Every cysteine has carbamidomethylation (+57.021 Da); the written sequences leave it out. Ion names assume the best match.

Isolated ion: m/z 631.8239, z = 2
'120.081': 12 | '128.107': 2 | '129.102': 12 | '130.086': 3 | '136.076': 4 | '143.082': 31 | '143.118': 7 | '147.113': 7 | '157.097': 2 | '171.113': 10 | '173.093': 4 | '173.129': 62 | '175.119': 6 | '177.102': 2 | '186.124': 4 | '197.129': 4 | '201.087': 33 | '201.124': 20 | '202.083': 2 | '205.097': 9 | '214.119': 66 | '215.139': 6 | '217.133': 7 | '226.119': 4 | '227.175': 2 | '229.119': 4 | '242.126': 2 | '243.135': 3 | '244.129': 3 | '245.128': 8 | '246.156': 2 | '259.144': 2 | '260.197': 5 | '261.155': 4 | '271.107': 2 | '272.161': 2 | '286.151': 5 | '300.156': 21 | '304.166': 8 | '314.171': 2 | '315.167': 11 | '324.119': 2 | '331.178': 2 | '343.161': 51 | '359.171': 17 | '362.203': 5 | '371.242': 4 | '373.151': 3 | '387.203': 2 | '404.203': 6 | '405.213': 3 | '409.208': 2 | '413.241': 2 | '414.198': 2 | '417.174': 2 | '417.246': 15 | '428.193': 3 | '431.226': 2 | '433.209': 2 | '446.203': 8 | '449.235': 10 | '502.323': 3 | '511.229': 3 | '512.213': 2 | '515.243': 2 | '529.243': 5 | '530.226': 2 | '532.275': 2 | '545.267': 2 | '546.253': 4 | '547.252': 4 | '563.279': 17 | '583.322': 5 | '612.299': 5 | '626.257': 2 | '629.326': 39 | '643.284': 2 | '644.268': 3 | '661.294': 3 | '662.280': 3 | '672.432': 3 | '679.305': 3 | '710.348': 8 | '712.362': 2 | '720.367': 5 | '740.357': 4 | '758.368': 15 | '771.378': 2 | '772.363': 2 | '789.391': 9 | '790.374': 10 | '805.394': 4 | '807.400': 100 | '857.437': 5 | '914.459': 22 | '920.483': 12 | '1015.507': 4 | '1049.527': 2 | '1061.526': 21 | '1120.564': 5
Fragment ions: 120.081: F immonium; 129.102: y1-H2O; 130.086: y1-NH3; 143.082: b1; 147.113: y1; 173.093: int. AE-CO; 186.124: a2; 201.087: int. AE; 202.083: int. NS; 214.119: b2; 215.139: int. EI-CO; 217.133: int. PF-CO; 243.135: int. EI; 244.129: y2-NH3; 245.128: int. PF; 261.155: y2; 314.171: int. AEI; 315.167: a3; 343.161: b3; 359.171: int. PFN; 362.203: y3; 404.203: y7(2+); 417.174: int. NSTN; 431.226: y4-H2O; 446.203: int. PFNS; 449.235: y4; 545.267: y5-H2O; 546.253: y5-NH3; 547.252: int. PFNST; 563.279: y5; 661.294: int. PFNSTN; 710.348: y6; 789.391: y7-H2O; 790.374: y7-NH3; 807.400: y7; 920.483: y8; 1049.527: y9; 1120.564: y10
Peptide: [Carbamyl]-VAEIPFNSTNK
Assignment confidence: 99%
Other contenders: none close
Calculated monoisotopic mass: 1261.6303 Da | Error: +2.4 ppm | Matched intensity: 55% | Cleavages seen: 10 of 10 | Measured neutral mass: 1261.633 Da | Order not fixed by the main ion series: none

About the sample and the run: Biological source: Homo sapiens. Recorded for this sample: clinical group: histologically normal; time: fetal; material: brain; extract: basic reversed-phase peptide fractionation; method: basic reversed-phase fractionation, LTQ Orbitrap Elite; fraction: 08. Protein cleavage by trypsin. MS2 fragmentation method: HCD.